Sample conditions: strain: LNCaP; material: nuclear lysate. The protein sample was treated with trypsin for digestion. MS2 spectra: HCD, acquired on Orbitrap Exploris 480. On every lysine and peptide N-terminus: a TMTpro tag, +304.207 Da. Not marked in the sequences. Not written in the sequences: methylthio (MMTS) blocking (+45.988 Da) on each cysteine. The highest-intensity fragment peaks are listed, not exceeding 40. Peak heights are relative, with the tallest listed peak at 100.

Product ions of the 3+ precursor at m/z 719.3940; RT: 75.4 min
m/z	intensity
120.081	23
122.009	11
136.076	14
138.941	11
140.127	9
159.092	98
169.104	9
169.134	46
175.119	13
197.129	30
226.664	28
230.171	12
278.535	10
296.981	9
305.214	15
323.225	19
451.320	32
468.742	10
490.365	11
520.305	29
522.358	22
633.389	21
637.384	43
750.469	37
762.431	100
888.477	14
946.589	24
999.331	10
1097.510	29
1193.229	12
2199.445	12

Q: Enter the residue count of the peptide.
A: Residues: 13.

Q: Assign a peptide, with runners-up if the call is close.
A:
  NTLEWCLPVIDAK 99%

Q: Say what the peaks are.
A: 159.092 = imm W, 169.134 = int(PV-CO), 197.129 = int(PV), 305.214 = intact tag, 451.320 = y1, 520.305 = b2, 522.358 = y2, 633.389 = b3, 637.384 = y3, 750.469 = y4, 762.431 = b4, 946.589 = y6, 1097.510 = b6

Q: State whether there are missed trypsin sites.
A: No site was missed.

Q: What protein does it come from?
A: Coatomer subunit delta (ARCN1, P48444), residues 436 to 448.

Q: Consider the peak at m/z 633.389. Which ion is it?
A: Peak at m/z 633.389, assigned b3: the first 3 residues (NTL), charge 1+.